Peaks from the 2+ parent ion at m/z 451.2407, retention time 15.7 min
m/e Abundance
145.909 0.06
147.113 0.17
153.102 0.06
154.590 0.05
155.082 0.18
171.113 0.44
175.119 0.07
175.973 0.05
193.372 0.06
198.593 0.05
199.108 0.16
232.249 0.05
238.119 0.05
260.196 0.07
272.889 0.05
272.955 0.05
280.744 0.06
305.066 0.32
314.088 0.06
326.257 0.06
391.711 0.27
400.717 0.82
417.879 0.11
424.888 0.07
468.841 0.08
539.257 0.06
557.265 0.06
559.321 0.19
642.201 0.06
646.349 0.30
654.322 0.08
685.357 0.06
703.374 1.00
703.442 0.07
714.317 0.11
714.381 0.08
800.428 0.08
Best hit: TPGSGGANLK (very strong)
Mass error: +0.4 ppm
Matched intensity: 68%
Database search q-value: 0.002
Neutral mass: 900.467 Da
Order not shown by the fragments: G5-N8
Interpreted peaks: 147.113 -> y1, 155.082 -> internal-PG, 171.113 -> a2, 199.108 -> b2, 238.119 -> b3-H2O, 260.196 -> y2, 391.711 -> y9-H2O^2, 400.717 -> y9^2, 559.321 -> y6, 646.349 -> y7, 685.357 -> y8-H2O, 703.374 -> y8, 800.428 -> y9

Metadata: Sample organism: Mus musculus. The study tests how amyloid pathology in the 5xFAD Alzheimer's disease mouse model changes the cerebrospinal fluid proteome, using an improved CSF collection method. CSF from 7-month-old 5xFAD mice and wild-type littermates (n = 5 each) was analysed by label-free LC-MS/MS with both data-dependent and data-independent acquisition. Recorded for this sample: material: cerebrospinal fluid. The protein sample was treated with trypsin for digestion. The peptide ions were fragmented by HCD; the mass spectrometer was Q Exactive HF.